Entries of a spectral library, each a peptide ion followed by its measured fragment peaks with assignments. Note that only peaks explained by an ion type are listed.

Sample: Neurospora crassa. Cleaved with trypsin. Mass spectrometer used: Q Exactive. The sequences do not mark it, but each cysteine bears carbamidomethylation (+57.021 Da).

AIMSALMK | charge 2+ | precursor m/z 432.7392
104.05,13 M immonium; 129.10,38 y1-H2O; 130.09,17 y1-NH3; 147.11,29 y1
157.13,100 a2; 185.13,25 b2; 254.15,3 SAL-H2O internal; 260.14,3 y2-H2O
272.11,20 MSA-H2O internal; 272.16,16 SAL internal; 278.15,21 y2; 290.12,19 MSA internal
375.21,10 a4; 391.24,6 y3; 403.20,7 b4; 462.28,7 y4
549.30,14 y5; 662.34,2 y6-H2O; 680.35,27 y6
How sure: 99%

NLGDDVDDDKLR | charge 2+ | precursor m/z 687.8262
157.11,2 y1-H2O; 158.09,5 y1-NH3; 171.11,2 LG internal; 175.12,55 y1
187.11,4 DV-CO internal; 200.14,100 a2; 211.11,8 b2-NH3; 215.10,2 DV internal
228.13,25 b2; 268.13,5 b3-NH3; 285.16,4 b3; 286.14,4 LGD internal
288.08,8 GDD internal; 288.20,6 y2; 357.21,2 DKL internal; 359.16,3 DDK internal
401.17,2 LGDD internal; 416.30,26 y3; 430.73,2 y7^2+; 488.24,4 y8^2+
531.33,23 y4; 574.27,7 y10^2+; 630.81,2 y11^2+; 646.35,19 y5
743.37,5 y6-H2O; 744.35,4 y6-NH3; 761.38,28 y6; 860.45,17 y7
975.47,21 y8; 1129.51,6 y10-H2O; 1130.49,4 y10-NH3; 1147.53,50 y10
How sure: 99%

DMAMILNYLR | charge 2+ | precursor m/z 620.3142
104.05,13 M immonium; 112.09,1 R-NH3 immonium; 136.08,11 Y immonium; 158.09,5 y1-NH3
175.09,13 MA-CO internal; 175.12,35 y1; 199.18,6 IL-CO internal; 203.09,15 MA internal
217.14,12 MI-CO internal; 219.08,95 a2; 227.18,4 IL internal; 228.13,9 LN internal
229.07,2 b2-H2O; 245.13,7 MI internal; 247.07,100 b2; 249.16,3 YL-CO internal
250.12,4 NY-CO internal; 271.18,8 y2-NH3; 277.16,3 YL internal; 278.11,5 NY internal
288.20,10 y2; 300.10,3 b3-H2O; 316.17,5 AMI internal; 318.11,76 b3
341.22,5 ILN internal; 391.20,11 LNY internal; 434.24,6 y3-NH3; 449.15,8 b4
451.27,10 y3; 504.28,3 ILNY internal; 548.28,7 y4-NH3; 565.31,32 y4
661.37,6 y5-NH3; 678.40,76 y5; 774.45,3 y6-NH3; 791.48,61 y6
905.49,2 y7-NH3; 922.52,42 y7; 993.56,38 y8
How sure: 99%

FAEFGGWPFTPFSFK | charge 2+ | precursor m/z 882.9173
102.06,7 E immonium; 120.08,100 F immonium; 129.10,15 y1-H2O; 130.09,7 y1-NH3
147.11,16 y1; 159.09,30 W immonium; 173.09,3 AE-CO internal; 177.10,3 FG-CO internal
191.12,65 a2; 201.09,16 AE internal; 205.10,6 FG internal; 216.12,2 GW-CO internal
217.13,17 PF-CO internal; 219.11,75 b2; 231.11,10 FT-H2O internal; 244.11,6 GW internal
245.13,24 PF internal; 249.12,9 FT internal; 259.11,3 EF-H2O internal; 262.12,9 FGG internal
277.12,3 EF internal; 294.18,8 y2; 301.13,4 GGW internal; 314.15,11 PFS-H2O internal
320.16,3 a3; 328.17,14 PFT-H2O internal; 332.16,13 PFS internal; 346.18,21 PFT internal
348.16,33 b3; 363.20,3 y3-H2O; 381.21,29 y3; 448.20,4 FGGW internal
479.23,9 PFSF internal; 528.28,7 y4; 590.30,3 PFTPF internal; 607.32,9 y5-H2O
625.34,98 y5; 726.39,19 y6; 873.45,3 y7; 952.49,2 y8-H2O
970.51,60 y8; 1270.61,3 y11
How sure: 90%